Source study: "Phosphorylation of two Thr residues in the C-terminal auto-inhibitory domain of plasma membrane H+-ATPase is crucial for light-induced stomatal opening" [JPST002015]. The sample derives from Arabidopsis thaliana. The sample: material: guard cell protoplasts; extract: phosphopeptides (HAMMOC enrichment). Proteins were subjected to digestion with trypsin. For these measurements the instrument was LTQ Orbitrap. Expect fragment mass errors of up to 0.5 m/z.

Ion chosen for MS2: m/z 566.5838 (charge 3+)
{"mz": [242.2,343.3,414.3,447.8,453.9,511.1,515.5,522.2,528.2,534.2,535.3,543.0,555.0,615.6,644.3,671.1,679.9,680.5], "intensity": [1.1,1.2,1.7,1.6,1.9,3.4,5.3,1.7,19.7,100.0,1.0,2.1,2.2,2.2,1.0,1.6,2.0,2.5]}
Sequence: S(+79.97)GDEAEKKEETAAPR [0.90]
Modifications: phosphorylation on S1
Formula: C65H109N20O31P
Precursor mass error: -0.6 ppm
Bonds covered: 3 of 14
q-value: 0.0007
Measured neutral mass: 1696.730 Da
Residues the ladder does not order: G2-D3, A5-R15
Fragment ions: 242.2 b3-H3PO4, 511.1 y14 3+, 534.2 precursor-H3PO4 3+, 615.6 y11 2+, 679.9 y12 2+